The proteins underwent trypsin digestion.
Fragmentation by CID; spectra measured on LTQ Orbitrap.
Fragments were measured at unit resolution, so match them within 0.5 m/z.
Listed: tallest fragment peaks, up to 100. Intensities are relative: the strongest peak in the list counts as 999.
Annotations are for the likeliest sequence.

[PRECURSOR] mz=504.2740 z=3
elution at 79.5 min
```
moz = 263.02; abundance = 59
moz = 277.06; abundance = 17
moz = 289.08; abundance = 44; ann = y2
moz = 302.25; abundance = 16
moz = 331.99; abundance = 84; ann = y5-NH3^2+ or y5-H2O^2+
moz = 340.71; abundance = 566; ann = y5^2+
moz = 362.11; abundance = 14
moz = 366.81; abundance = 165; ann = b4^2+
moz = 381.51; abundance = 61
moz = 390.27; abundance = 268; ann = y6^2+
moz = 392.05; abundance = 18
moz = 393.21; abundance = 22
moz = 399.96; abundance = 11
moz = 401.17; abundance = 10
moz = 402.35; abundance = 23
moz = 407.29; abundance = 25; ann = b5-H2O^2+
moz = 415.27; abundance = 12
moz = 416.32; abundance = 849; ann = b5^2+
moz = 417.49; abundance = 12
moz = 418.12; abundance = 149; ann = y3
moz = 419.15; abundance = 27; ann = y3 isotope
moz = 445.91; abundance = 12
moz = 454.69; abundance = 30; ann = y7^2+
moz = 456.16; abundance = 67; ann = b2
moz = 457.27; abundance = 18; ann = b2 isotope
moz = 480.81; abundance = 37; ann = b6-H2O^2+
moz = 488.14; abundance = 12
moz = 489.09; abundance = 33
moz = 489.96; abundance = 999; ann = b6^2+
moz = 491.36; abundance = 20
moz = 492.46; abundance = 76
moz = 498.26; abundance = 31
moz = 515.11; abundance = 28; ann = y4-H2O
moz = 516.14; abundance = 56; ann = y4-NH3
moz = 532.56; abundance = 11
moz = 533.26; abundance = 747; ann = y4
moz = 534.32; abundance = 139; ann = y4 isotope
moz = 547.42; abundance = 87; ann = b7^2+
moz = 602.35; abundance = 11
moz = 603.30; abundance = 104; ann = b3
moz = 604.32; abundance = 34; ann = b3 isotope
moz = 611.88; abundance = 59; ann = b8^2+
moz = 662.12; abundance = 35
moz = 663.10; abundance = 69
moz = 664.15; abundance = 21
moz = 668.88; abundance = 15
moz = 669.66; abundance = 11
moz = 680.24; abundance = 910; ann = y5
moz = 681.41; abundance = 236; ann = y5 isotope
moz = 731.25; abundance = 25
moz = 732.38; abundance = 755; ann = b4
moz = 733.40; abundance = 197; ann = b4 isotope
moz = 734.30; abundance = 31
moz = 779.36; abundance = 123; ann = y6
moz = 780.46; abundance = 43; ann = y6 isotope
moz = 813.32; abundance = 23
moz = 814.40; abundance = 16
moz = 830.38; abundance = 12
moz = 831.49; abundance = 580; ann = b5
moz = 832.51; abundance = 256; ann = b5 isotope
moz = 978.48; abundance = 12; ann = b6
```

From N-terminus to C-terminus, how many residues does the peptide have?
Length: 10 residues.

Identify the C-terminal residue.
Arginine, i.e. R.

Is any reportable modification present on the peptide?
Yes, specifically a TMT 6/10/11-plex tag on the N-terminus.

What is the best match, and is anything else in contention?
[+229.1629]-LLFEVFDENR, 99%

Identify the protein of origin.
E3 ubiquitin-protein ligase NEDD4-like (NEDD4L, Q96PU5), residues 89 to 98; the same sequence is also encoded elsewhere (other genes: 1).

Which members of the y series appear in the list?
y2, y3, y4, y5, y6 and y7.

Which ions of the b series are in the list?
b2, b3, b4, b5, b6, b7 and b8.

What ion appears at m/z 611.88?
Ion b8^2+ is the peak at m/z 611.88: the first 8 residues (LLFEVFDE), charge 2+.